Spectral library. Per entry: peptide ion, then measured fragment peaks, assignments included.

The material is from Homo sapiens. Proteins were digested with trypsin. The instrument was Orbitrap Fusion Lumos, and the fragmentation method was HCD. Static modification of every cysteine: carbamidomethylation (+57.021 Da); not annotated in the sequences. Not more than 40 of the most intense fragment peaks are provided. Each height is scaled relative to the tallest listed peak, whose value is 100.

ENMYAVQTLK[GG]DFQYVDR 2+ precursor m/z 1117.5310
175.118	15	y1
178.212	100	?
181.544	7	?
232.596	10	?
244.092	13	b2
289.937	7	?
353.775	8	?
357.125	11	b3-H2O
375.135	14	b3
421.599	7	?
456.786	9	?
475.534	8	?
550.146	9	?
552.274	9	y4
592.222	10	?
599.323	10	?
609.237	14	b5
827.398	22	y6
828.413	11	?
942.433	21	y7
944.450	9	?
1184.569	14	y8
1185.572	21	?
1297.676	10	y9
1298.664	16	?
1398.699	20	y10
1399.702	36	?
1509.751	12	y11-NH3
1510.733	20	?
1526.754	23	y11
1527.765	35	y11 13C
1625.801	12	y12
1626.832	29	?
1697.858	25	?
1746.891	10	?
Estimated confidence: 0.99